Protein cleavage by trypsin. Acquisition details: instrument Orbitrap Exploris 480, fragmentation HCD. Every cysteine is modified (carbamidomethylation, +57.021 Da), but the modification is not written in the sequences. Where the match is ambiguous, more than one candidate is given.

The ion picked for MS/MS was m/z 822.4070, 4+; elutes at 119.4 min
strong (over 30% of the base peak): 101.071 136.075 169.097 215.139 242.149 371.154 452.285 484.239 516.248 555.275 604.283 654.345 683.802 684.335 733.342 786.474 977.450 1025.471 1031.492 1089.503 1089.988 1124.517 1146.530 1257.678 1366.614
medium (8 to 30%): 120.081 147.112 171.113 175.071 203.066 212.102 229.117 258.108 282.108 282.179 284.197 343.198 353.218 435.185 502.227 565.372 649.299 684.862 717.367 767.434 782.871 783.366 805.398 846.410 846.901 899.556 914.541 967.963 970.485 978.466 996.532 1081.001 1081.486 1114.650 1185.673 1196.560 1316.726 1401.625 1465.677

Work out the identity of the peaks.
101.071: imm(Q)
136.075: imm(Y)
147.112: y(1)
169.097: internal PA
171.113: internal AV
175.071: a(2)
203.066: b(2)
215.139: internal TL
242.149: internal IQ
282.108: b(3)-H2O
282.179: internal PAI
284.197: internal IAV
343.198: internal IQT
353.218: internal PAIA
371.154: b(4)
435.185: internal VGYD
452.285: internal PAIAV
484.239: b(5)
516.248: y(9)(2+)
555.275: b(6)
565.372: internal PAIAVI
654.345: b(7)
683.802: y(12)(2+)
733.342: y(13)(2+)
767.434: b(8)
782.871: y(14)(2+)
783.366: y(14)(2+) M+1
805.398: y(7)
846.901: y(15)(2+)
967.963: y(18)(2+)
996.532: b(10)
1025.471: y(19)(2+)
1031.492: y(9)
1081.001: y(20)-NH3(2+)
1089.503: y(20)(2+)
1146.530: y(10)
1196.560: y(22)(2+)
1366.614: y(12)
1465.677: y(13)

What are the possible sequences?
DSPAIAVIQTLQDNGAQVVGYDPEGMENARK [0.99]

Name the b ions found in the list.
b2, b4, b5, b6, b7, b8 and b10.

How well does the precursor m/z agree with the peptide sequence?
The calculated value is m/z 822.4057, and the resulting error is +1.6 ppm.

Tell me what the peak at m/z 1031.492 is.
Ion: y(9). m/z: 1031.492. Corresponds to the last 9 residues (PEGMENARK), charge 1+.

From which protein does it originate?
UDP-glucose 6-dehydrogenase (rkpK, Q1MD23, Rhizobium johnstonii), residues 332 to 362; it is shared, with other genes numbering 10.